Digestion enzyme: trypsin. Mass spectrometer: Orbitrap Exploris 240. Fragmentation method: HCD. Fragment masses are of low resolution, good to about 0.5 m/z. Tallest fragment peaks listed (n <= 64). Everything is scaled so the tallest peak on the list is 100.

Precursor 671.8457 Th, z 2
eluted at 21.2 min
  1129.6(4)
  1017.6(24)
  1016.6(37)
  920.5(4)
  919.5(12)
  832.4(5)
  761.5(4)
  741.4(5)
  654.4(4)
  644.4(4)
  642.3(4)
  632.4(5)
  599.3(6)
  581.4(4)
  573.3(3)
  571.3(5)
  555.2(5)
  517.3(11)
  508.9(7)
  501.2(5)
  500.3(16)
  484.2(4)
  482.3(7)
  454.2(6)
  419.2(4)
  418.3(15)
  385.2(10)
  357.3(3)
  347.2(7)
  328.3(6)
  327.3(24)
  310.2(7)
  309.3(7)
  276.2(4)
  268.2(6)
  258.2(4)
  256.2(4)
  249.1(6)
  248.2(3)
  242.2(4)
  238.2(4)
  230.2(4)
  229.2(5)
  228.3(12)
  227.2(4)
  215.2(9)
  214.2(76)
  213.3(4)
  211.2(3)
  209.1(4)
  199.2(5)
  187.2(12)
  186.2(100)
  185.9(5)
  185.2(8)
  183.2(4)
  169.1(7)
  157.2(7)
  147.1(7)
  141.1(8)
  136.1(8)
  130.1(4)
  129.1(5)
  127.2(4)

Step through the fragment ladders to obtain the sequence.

The uncharged mass of the precursor at m/z 671.8457 (2+) is 1341.677 Da.

For the y series, read from the C-terminus and start from water plus a proton (19.018):
y1 147.1: +128.1 = K/Q
y2 276.2: +129.1 = E
y3 347.2: +71.0 = A
y4 418.3: +71.1 = A
y5 517.3: +99.0 = V
y6 632.4: +115.1 = D
y7 761.5: +129.1 = E
y8 832.4: +70.9 = A
y9 919.5: +87.1 = S
y10 1016.6: +97.1 = P
y11 1129.6: +113.0 = L/I
From the last y ion to the intact peptide (MH+): 213.1 = maybe G + R, or N + V; order not shown

We read the b series from the N-terminus, starting from a proton (1.007):
b2 214.2: +213.2 = maybe G + R, or N + V; order not shown
b3 327.3: +113.1 = L/I

Combined: <gap 213.2>LPSAEDVAAE(K/Q). These steps give only the mass of each gap. I and L are not distinguished.

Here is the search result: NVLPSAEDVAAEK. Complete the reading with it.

Gap 213.2 -> NV (213.111)
Its calculated mass is 1341.678 Da, and the precursor gives 1341.677.

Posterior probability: 99%
Matched peaks: a2+ (186.2) | b2+ (214.2) | y10+ (1016.6) | y10+ isotope (1017.6) | b3+ (327.3) | y4+ (418.3) | y9+ (919.5) | y5+ (517.3) | y10++ (508.9) | y1+ (147.1) | b3-NH3+ (310.2) | b3-H2O+ (309.3) | y3+ (347.2) | y8+ (832.4) | y1-H2O+ (129.1) | y6+ (632.4) | y11+ (1129.6) | y7+ (761.5) | y9+ isotope (920.5) | y4+ isotope (419.2) | y2-H2O+ (258.2) | y2+ (276.2)